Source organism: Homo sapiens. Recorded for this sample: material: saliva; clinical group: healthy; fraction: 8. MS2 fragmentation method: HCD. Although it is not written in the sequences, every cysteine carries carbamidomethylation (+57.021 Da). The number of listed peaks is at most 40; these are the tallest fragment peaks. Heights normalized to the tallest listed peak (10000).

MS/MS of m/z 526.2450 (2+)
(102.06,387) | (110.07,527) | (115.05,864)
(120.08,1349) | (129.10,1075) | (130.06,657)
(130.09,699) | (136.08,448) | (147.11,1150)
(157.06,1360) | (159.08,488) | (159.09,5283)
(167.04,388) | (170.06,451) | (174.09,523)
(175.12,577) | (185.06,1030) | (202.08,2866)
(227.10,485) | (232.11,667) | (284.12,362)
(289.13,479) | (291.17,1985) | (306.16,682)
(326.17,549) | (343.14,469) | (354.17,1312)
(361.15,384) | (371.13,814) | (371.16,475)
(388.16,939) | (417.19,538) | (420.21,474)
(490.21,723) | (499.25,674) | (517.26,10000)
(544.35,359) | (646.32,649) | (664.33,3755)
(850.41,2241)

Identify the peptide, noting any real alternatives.
SNWFPEGSK 99%

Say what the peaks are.
147.11 -> y(1)+, 291.17 -> y(3)+, 420.21 -> y(4)+, 517.26 -> y(5)+, 664.33 -> y(6)+, 850.41 -> y(7)+, 202.08 -> b(2)+, 388.16 -> b(3)+, 129.10 -> y(1)-H2O+, 130.09 -> y(1)-NH3+, 499.25 -> y(5)-H2O+, 646.32 -> y(6)-H2O+, 417.19 -> y(7)-NH3++, 185.06 -> b(2)-NH3+, 371.13 -> b(3)-NH3+, 174.09 -> a(2)+, 227.10 -> int PE, 284.12 -> int PEG, 371.16 -> int PEGS, 102.06 -> immonium E, 120.08 -> immonium F, 159.09 -> immonium W

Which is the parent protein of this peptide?
Alpha-amylase 1A (AMY1A, P0DUB6), residues 234 to 242; number of other genes with the same peptide: 2.

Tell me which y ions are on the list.
y1, y3, y4, y5, y6 and y7.

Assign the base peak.
At m/z 517.26 the ion is y(5)+, which denotes the last 5 residues (PEGSK), charge 1+.

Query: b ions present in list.
b2 and b3.